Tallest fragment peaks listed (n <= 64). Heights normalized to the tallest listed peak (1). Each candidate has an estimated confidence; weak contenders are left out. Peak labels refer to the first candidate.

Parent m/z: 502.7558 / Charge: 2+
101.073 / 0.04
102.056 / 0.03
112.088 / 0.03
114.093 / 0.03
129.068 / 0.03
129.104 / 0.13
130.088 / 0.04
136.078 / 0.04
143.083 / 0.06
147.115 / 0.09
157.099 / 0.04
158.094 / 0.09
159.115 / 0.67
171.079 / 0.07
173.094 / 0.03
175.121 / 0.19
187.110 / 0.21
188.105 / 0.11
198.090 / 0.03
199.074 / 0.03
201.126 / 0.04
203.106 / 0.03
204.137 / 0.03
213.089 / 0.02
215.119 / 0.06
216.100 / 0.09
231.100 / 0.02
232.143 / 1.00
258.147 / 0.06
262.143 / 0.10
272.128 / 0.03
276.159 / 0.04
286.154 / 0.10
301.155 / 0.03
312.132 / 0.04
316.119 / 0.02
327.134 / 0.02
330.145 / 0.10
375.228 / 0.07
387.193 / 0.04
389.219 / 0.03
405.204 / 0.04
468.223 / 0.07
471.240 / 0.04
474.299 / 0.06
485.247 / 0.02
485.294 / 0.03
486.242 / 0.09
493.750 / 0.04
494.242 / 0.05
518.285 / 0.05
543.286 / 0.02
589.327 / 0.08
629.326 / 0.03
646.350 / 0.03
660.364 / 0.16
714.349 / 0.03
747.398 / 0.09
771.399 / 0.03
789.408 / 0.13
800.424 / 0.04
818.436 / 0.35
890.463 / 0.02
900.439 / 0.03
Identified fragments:
102.06,imm(E)
129.10,y1-H2O
130.09,y1-NH3
147.12,y1
188.11,a2
198.09,b2-H2O
199.07,b2-NH3
216.10,b2
262.14,y2
316.12,internal-EAD
327.13,b3-H2O
375.23,y3
474.30,y4
493.75,prec-H2O 2+
494.24,prec-NH3 2+
589.33,y5
660.36,y6
771.40,y7-H2O
789.41,y7
890.46,y8
Proposed sequence: NTEADVLDK - confident
Modifications: none
Mass error: +14.8 ppm
Matched intensity: 24%
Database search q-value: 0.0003
Measured neutral mass: 1003.497 Da
Order not shown by the fragments: none

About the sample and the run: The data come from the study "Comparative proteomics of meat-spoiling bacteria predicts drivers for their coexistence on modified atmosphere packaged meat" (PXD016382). Recorded for this sample: material: bacterial cells; medium: meat simulation medium; time: exponential growth phase. Proteolytic enzyme: trypsin. Fragment spectra were generated by HCD and measured on Q Exactive HF-X.